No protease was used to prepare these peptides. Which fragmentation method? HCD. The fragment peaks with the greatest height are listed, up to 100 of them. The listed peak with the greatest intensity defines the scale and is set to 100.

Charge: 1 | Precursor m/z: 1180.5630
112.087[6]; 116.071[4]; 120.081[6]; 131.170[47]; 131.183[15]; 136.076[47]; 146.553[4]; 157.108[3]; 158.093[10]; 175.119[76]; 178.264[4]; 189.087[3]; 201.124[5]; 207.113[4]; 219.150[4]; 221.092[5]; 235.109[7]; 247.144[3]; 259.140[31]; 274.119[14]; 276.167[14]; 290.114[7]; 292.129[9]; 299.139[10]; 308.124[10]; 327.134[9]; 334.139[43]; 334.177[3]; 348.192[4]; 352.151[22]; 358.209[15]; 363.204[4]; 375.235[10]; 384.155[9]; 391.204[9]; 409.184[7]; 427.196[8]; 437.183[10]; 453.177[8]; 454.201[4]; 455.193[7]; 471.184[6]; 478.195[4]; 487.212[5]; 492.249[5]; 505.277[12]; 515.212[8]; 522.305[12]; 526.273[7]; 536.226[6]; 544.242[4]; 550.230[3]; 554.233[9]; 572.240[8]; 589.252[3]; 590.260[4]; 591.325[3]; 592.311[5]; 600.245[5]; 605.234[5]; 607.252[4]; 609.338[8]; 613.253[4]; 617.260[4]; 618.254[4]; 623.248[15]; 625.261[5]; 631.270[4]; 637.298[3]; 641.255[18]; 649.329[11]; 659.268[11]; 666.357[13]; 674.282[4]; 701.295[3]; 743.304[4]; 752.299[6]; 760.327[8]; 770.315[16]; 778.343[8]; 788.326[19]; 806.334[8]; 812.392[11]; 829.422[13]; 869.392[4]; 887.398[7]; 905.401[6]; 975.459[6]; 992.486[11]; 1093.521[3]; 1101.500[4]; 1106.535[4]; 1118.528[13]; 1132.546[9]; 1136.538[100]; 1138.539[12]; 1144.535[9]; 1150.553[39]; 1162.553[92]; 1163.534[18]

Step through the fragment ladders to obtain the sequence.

Precursor m/z = 1180.5630, charge = 1+, neutral mass = 1179.556 Da.

Reading the y ions from the C-terminus, with water plus a proton (19.018) as the start:
y1 175.119: +156.101 = R
y2 276.167: +101.048 = T
y3 375.235: +99.068 = V
y4 522.305: +147.070 = F
y5 609.338: +87.033 = S
y6 666.357: +57.019 = G
y7 829.422: +163.065 = Y
y8 992.486: +163.064 = Y
Intact peptide (MH+) less the final y ion: 188.08 = a gap consistent with G + M, or S + T

b series, read from the N-terminus, beginning at a proton (1.007):
b2 189.087: +188.080 = a gap consistent with G + M, or S + T
b3 352.151: +163.064 = Y
b4 515.212: +163.061 = Y
b5 572.240: +57.028 = G
b6 659.268: +87.028 = S
b7 806.334: +147.066 = F
b8 905.401: +99.067 = V
What remains between the final b ion and the whole peptide (MH+, less water)? 257.15 = a gap consistent with E + K, or R + T

Partial sequence: (188.080 Da)YYGSFVTR.

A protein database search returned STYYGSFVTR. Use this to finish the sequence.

188.080 = ST (calculated 188.080)
The peptide's calculated mass is 1179.556 Da.

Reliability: 99%
Assignments: y1 at 175.119, y2 at 276.167, y3 at 375.235, y4 at 522.305, y5 at 609.338, y6 at 666.357, y7 at 829.422, y8 at 992.486, b2 at 189.087, b3 at 352.151, b4 at 515.212, b5 at 572.240, b6 at 659.268, b7 at 806.334, b8 at 905.401, y1-H2O at 157.108, y5-H2O at 591.325, y5-NH3 at 592.311, y6-NH3 at 649.329, y7-NH3 at 812.392, y8-NH3 at 975.459, b6-H2O at 641.255, b7-H2O at 788.326, b8-H2O at 887.398, a5 at 544.242, a6 at 631.270, a7 at 778.343, precursor-H2O at 1162.553, precursor-NH3 at 1163.534, int VT at 201.124, int SF-CO at 207.113, int FV-CO at 219.150, int YG at 221.092, int SF at 235.109, int FV at 247.144, int GSF-H2O at 274.119, int YGS-H2O at 290.114, int GSF at 292.129, int YY-CO at 299.139, int YGS at 308.124, int YY at 327.134, int SFV at 334.177, int FVT at 348.192, int YYG at 384.155, int YGSF at 455.193, int YYGS at 471.184, immonium R-NH3 at 112.087, immonium F at 120.081, immonium Y at 136.076